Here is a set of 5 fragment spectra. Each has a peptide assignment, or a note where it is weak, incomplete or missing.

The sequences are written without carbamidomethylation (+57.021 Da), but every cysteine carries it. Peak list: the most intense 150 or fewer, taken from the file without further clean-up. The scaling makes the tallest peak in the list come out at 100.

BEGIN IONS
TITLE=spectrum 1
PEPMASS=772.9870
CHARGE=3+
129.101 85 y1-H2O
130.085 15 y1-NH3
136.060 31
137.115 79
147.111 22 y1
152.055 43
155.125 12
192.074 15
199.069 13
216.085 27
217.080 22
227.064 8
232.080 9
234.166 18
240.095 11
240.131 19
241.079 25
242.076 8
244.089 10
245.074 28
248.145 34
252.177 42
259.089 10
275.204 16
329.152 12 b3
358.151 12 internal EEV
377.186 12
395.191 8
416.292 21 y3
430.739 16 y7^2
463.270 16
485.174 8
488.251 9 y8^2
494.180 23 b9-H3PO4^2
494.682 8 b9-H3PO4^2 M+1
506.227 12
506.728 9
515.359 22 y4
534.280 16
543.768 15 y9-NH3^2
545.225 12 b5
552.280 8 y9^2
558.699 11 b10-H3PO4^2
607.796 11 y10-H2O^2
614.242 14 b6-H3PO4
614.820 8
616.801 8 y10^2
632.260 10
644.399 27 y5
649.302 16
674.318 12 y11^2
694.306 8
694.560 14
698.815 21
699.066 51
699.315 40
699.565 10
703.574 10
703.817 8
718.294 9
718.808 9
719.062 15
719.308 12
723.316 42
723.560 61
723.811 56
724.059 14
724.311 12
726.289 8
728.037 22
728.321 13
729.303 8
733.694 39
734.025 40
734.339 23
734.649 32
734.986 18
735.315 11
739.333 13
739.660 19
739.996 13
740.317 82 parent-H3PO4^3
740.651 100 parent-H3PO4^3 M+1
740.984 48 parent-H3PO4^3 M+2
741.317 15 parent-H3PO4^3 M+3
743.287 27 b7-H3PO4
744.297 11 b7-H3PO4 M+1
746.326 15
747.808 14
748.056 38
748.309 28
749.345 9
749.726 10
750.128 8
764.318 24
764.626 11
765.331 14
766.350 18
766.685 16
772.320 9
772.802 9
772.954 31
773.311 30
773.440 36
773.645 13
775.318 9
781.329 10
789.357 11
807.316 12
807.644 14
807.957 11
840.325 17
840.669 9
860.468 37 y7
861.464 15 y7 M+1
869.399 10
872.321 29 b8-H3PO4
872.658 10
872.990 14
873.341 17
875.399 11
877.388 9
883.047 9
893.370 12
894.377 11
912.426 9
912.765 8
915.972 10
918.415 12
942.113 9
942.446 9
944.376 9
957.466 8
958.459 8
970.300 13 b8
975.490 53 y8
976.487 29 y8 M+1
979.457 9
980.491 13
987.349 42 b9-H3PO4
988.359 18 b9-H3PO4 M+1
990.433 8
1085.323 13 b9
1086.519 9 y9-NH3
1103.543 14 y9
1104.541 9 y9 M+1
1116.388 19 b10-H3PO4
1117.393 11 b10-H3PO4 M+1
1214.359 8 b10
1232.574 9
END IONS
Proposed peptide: RGDSES(ph)EEDEQDSEEVRLK
Conf.: highly likely
Other possibilities: RGDS(ph)ESEEDEQDSEEVRLK [less likely]
Localization is not certain.
Calculated monoisotopic mass: 2315.9391 Da; Mass error: +0.0 ppm; Bond coverage: 11 of 18; From protein: Splicing factor C9orf78 (C9orf78, Q9NZ63)

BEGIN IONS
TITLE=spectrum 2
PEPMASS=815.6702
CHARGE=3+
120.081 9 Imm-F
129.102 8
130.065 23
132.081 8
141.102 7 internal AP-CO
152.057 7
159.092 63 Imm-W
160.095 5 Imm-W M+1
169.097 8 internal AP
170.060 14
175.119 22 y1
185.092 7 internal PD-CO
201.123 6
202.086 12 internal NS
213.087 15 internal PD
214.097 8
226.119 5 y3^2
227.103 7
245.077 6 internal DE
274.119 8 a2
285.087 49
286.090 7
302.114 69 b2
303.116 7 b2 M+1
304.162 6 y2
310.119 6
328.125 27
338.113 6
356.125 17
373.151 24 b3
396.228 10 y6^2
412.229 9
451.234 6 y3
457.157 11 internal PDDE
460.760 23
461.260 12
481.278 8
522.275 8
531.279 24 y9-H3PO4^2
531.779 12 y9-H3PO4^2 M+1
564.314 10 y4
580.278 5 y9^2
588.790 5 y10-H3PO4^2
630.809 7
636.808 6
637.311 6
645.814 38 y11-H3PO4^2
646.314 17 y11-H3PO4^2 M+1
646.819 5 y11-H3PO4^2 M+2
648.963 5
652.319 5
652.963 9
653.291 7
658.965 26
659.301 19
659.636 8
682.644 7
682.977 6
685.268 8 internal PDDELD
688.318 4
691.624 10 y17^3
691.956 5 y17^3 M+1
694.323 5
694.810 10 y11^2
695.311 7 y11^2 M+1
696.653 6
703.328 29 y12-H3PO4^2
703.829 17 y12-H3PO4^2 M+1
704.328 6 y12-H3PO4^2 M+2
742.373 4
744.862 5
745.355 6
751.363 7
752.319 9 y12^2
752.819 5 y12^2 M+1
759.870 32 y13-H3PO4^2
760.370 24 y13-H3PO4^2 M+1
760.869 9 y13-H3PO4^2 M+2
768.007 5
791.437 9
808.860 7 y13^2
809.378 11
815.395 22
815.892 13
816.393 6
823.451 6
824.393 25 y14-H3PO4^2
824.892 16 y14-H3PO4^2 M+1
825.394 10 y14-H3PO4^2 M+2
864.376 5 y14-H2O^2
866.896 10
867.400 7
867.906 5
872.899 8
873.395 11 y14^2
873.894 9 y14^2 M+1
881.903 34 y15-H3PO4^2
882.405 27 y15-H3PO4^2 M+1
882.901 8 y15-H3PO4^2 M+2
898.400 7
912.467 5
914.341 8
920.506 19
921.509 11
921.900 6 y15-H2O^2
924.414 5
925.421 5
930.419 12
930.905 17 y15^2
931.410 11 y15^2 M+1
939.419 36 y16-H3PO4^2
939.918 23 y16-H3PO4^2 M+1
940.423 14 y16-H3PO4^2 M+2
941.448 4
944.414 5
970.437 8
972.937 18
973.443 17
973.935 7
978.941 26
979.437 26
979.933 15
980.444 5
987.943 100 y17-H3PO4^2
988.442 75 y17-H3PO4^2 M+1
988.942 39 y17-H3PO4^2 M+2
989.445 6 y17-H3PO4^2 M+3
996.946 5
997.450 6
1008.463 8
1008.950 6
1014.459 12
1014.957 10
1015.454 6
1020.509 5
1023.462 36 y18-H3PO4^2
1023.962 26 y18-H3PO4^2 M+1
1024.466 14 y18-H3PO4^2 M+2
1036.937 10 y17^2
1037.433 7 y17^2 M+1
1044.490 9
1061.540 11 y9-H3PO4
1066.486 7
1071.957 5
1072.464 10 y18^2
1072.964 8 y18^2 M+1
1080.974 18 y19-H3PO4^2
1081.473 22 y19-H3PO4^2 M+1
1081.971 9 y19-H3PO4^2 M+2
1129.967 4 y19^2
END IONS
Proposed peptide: WDAPDDELDNDNSS(ph)ARLFER
Conf.: about even
Other possibilities: WDAPDDELDNDNS(ph)SARLFER [about even]
Localization is not certain.
From protein: Spectrin beta chain, erythrocytic (SPTB, P11277)

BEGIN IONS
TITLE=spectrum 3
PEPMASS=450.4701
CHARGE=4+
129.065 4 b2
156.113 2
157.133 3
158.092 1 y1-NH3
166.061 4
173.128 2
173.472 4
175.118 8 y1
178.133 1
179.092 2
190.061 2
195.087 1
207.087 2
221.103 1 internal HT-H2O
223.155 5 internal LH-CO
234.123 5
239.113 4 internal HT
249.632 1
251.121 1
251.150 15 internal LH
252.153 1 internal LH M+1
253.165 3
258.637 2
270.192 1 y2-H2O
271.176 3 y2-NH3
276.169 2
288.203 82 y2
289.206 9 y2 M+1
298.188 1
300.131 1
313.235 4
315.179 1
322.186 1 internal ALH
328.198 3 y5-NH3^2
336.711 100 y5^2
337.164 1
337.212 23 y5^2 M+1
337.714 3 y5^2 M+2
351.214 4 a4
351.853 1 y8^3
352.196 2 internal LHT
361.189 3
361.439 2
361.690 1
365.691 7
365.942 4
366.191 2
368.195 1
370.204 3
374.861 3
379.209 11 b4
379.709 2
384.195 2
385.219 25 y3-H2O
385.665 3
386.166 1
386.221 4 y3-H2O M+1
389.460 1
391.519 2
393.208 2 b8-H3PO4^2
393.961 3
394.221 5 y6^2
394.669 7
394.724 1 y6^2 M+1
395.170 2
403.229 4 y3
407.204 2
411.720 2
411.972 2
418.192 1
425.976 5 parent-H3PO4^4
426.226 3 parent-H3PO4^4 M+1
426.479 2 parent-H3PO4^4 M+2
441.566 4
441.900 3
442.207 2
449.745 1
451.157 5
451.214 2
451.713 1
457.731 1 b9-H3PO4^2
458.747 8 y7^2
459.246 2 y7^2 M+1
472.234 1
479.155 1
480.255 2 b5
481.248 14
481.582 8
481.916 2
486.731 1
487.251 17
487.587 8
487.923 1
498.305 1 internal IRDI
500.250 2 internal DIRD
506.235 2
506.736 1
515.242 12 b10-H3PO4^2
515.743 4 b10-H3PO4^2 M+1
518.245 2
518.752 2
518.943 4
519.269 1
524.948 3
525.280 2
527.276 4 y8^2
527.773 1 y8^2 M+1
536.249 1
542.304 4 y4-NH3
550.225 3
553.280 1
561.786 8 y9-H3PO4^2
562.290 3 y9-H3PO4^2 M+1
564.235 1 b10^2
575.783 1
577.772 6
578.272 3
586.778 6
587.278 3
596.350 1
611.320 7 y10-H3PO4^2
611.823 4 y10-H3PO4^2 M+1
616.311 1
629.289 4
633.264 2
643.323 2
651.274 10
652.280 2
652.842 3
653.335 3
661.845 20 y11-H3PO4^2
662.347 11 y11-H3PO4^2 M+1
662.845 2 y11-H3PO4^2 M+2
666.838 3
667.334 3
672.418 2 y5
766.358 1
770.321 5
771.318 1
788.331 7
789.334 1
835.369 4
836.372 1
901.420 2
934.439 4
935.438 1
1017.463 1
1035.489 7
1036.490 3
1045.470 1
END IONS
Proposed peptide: GALHTVS(ph)HEDIRDIR
Conf.: almost certain
Calculated monoisotopic mass: 1797.8523 Da; Mass error: -0.6 ppm; Bond coverage: 10 of 14; From protein: Liprin-alpha-1 (PPFIA1, Q13136)

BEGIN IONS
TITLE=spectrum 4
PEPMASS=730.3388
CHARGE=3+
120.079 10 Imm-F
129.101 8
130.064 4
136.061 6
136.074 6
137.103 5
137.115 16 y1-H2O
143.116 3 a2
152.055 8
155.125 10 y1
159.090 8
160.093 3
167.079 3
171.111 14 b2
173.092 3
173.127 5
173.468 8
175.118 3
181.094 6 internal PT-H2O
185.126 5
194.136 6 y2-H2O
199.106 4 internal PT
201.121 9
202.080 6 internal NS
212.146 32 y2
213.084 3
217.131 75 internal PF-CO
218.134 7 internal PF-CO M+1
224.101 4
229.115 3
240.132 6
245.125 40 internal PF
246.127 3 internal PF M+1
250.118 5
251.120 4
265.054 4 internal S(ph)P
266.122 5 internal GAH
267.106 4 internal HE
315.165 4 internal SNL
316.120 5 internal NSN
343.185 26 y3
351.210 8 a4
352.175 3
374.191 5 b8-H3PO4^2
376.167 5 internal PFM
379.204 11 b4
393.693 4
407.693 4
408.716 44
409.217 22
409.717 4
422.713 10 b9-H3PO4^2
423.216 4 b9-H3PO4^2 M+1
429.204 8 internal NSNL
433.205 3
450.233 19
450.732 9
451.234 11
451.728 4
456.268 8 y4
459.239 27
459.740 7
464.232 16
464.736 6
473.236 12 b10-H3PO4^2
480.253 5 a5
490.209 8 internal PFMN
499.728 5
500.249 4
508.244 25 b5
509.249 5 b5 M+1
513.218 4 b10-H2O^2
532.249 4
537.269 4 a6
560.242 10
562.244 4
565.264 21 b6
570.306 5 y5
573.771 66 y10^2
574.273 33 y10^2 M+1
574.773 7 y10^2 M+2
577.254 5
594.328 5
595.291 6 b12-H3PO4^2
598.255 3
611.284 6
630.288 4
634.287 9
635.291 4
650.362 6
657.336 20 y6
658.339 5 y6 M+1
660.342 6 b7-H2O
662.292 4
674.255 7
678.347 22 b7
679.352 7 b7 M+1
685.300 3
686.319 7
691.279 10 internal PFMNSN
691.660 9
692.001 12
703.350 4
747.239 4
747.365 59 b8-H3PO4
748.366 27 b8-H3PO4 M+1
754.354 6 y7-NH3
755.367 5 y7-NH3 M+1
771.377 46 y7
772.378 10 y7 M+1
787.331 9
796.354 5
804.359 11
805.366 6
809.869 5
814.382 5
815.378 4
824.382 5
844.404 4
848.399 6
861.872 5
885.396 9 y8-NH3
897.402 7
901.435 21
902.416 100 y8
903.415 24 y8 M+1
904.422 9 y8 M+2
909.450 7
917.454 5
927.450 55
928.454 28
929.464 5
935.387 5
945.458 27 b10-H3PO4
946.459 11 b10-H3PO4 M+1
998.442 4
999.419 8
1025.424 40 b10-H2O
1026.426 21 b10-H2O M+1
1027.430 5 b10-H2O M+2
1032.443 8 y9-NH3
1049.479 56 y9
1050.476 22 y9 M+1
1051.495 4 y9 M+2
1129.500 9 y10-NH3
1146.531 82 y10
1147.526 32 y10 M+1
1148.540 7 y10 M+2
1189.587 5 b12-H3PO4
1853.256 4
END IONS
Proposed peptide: LGAHEGLS(ph)PTPFMNSNLMGK(+8)
Conf.: almost certain
Calculated monoisotopic mass: 2187.9938 Da; Mass error: +0.4 ppm; Bond coverage: 15 of 19; From protein: Transcription factor 12 (TCF12, Q99081)

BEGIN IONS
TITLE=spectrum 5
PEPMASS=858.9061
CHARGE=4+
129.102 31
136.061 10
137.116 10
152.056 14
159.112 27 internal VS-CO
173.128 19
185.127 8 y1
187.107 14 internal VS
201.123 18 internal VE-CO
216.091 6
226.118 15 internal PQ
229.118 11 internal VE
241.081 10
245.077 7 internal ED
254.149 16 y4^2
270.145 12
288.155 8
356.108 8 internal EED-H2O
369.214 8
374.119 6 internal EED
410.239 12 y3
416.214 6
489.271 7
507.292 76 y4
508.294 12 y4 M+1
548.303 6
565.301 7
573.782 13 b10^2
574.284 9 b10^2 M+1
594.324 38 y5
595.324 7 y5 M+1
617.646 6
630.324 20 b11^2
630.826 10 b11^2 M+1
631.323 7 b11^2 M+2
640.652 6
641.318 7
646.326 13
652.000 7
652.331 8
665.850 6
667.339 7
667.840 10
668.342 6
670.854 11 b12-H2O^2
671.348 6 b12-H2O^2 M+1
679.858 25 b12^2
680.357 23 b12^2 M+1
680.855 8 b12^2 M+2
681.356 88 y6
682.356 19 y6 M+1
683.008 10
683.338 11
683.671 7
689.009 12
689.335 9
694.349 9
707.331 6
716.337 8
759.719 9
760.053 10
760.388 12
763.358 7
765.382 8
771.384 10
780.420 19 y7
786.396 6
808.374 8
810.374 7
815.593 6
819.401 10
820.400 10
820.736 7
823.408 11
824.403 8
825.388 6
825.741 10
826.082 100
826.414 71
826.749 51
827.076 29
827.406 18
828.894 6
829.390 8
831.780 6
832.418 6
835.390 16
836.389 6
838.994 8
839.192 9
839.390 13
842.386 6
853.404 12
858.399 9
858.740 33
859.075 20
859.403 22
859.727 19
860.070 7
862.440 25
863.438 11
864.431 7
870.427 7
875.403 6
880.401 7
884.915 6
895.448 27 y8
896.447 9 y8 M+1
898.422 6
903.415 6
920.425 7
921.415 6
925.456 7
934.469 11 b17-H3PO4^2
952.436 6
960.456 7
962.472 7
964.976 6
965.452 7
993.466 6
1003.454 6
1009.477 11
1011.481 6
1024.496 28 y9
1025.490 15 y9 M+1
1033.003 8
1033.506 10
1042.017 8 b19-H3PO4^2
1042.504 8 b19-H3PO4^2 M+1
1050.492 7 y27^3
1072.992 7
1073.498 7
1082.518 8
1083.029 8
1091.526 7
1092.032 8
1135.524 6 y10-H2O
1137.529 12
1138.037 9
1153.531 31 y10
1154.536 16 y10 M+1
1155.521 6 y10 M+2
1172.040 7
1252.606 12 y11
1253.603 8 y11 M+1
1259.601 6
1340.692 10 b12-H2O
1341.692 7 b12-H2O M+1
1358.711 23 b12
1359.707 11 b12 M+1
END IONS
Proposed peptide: EPGR(+10)PTPTYHLVPNTS(ph)QSQVEEDVSSPPQR(+10)
Conf.: more likely than not
Other possibilities: EPGR(+10)PTPTYHLVPNT(ph)SQSQVEEDVSSPPQR(+10) [less likely]
Localization is not certain.
From protein: Y+L amino acid transporter 2 (SLC7A6, Q92536)

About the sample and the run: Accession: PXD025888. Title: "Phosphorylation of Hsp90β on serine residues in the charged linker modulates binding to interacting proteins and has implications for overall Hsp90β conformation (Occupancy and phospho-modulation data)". This sample is of Homo sapiens origin. Recorded on Orbitrap Fusion.